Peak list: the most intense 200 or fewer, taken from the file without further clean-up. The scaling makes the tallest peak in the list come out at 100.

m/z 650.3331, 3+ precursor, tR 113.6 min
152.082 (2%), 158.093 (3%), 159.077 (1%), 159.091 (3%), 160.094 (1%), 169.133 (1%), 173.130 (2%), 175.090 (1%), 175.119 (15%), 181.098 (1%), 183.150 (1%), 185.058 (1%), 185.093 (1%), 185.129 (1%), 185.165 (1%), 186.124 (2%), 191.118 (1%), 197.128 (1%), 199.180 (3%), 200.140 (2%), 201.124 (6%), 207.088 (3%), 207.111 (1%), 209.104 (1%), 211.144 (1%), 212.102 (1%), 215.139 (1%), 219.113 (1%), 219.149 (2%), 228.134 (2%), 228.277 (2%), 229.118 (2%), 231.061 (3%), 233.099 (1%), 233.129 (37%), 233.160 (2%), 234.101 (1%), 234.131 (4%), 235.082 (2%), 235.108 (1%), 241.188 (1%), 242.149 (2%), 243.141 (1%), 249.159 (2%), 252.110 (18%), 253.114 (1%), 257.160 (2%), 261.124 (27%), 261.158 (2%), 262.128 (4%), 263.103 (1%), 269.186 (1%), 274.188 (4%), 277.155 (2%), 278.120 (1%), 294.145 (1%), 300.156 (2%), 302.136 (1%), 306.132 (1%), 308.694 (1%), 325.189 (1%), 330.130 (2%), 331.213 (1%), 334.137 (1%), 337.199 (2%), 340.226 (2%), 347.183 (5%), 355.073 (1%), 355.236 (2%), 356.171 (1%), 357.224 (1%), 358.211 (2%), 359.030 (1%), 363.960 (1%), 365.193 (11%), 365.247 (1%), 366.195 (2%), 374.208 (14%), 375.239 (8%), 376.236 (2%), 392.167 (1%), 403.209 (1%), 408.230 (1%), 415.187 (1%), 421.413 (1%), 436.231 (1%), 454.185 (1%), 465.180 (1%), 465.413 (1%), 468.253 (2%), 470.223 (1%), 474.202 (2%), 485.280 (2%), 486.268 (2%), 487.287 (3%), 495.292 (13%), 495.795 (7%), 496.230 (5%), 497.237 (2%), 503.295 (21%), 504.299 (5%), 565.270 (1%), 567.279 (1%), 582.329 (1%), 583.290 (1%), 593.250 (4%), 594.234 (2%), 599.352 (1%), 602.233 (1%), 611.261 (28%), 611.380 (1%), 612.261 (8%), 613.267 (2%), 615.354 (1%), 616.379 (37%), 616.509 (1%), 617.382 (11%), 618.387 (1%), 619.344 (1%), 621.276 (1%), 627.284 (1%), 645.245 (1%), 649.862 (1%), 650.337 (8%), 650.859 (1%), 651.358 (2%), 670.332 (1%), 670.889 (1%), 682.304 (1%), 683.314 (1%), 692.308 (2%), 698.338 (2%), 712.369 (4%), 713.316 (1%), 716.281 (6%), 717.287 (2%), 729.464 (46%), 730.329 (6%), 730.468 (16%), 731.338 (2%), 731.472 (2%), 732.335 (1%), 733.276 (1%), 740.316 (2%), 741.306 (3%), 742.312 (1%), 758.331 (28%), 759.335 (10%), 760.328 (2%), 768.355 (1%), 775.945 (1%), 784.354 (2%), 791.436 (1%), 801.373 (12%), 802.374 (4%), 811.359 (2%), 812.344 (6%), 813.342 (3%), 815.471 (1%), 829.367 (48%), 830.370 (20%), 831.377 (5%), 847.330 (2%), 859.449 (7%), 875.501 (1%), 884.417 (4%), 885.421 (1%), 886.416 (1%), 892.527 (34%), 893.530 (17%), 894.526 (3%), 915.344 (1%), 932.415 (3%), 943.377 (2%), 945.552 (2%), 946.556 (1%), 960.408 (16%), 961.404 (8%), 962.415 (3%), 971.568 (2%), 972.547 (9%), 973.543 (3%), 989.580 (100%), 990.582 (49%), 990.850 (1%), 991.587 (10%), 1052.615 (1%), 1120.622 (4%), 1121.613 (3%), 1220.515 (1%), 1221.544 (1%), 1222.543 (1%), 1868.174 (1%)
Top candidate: HNIMDFAMPYLIQTVR (99%)
PTMs: none
Monoisotopic mass: 1947.9699 Da
Error: +3.9 ppm
Explained intensity: 83%
Bonds covered: 14 of 15
Observed mass: 1947.977 Da
Explained peaks:
y1-NH3: 158.093
TV-CO internal: 173.130
y1: 175.119
FA-CO internal: 191.118
NI-CO internal: 200.140
TV internal: 201.124
FA internal: 219.113
NI internal: 228.134
PY-CO internal: 233.129
PY-CO internal isotope: 234.131
b2-NH3: 235.082
DF-CO internal: 235.108
IQ internal: 242.149
YL-CO internal: 249.159
b2: 252.110
b2 isotope: 253.114
y2-NH3: 257.160
PY internal: 261.124
PY internal isotope: 262.128
DF internal: 263.103
y2: 274.188
YL internal: 277.155
b5^2: 306.132
y5^2: 308.694
a3: 337.199
b3-H2O: 347.183
LIQ internal: 355.236
y3-H2O: 357.224
y3-NH3: 358.211
b3: 365.193
b3 isotope: 366.195
PYL internal: 374.208
y3: 375.239
MPY internal: 392.167
b7^2: 415.187
MDFA internal: 465.180
NIMD internal: 474.202
y4-H2O: 485.280
y4-NH3: 486.268
y8^2: 495.292
y8^2 isotope: 495.795
b4: 496.230
b4 isotope: 497.237
y4: 503.295
y4 isotope: 504.299
b5-H2O: 593.250
b5-NH3: 594.234
y5-NH3: 599.352
b5: 611.261
b5 isotope: 612.261
b5 2nd isotope: 613.267
PYLIQ internal: 615.354
y5: 616.379
y5 isotope: 617.382
y5 2nd isotope: 618.387
y6: 729.464
y6 isotope: 730.468
y6 2nd isotope: 731.472
b6-H2O: 740.316
b6-NH3: 741.306
b6-NH3 isotope: 742.312
b6: 758.331
b6 isotope: 759.335
a7: 801.373
a7 isotope: 802.374
b7-H2O: 811.359
b7-NH3: 812.344
b7-NH3 isotope: 813.342
b7: 829.367
b7 isotope: 830.370
b7 2nd isotope: 831.377
y7-NH3: 875.501
y7: 892.527
y7 isotope: 893.530
y7 2nd isotope: 894.526
a8: 932.415
b8-NH3: 943.377
b8: 960.408
b8 isotope: 961.404
b8 2nd isotope: 962.415
y8-H2O: 971.568
y8-NH3: 972.547
y8-NH3 isotope: 973.543
y8: 989.580
y8 isotope: 990.582
y8 2nd isotope: 991.587
y9: 1120.622
b10: 1220.515

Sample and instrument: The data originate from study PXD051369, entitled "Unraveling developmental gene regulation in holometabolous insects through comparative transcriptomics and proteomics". Species sampled: Bombyx mori. Proteins were cut into peptides with trypsin. Fragmentation: HCD; instrument: Orbitrap Exploris 480.